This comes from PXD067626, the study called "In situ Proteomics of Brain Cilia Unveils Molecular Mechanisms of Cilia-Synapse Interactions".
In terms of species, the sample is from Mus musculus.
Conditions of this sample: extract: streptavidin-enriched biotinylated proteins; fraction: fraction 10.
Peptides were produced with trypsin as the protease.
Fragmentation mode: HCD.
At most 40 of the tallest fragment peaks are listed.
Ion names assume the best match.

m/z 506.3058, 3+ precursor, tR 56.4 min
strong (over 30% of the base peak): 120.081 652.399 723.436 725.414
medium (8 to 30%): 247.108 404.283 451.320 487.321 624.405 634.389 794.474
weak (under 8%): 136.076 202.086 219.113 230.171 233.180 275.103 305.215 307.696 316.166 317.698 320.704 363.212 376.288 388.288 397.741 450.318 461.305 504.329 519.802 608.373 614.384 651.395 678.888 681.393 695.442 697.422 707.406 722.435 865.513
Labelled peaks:
ion	m/z
y1 +K[+304.2071]	451.320
y2 +Y	614.384
y2^2	307.696
y3 +T[-18.0106]	697.422
y4 +P	794.474
y4^2	397.741
y5 +A	865.513
b1 +[+304.2071]-V	404.283
b3 +TF	652.399
b4 +A	723.436
b2-H2O	487.321
b3-H2O	634.389
a1	376.288
a3	624.405
a4	695.442
int. FA	219.113
int. T[-18.0106]Y	247.108
int. FAP	316.166
imm. F	120.081
imm. Y	136.076
whole tag	305.215
Putative peptide: [+304.2071]-VTFAPT[-18.0106]YK[+304.2071]
Conf.: 90%
Elemental formula: C61[13C]14H115N11[15N]4O17; Theoretical neutral mass: 1515.8946 Da; Matched intensity: 68%; Bond coverage: 6 of 7; Protein match: Synaptojanin-1 (Synj1, Q8CHC4); Taxon: Mus musculus; Observed mass: 1515.896 Da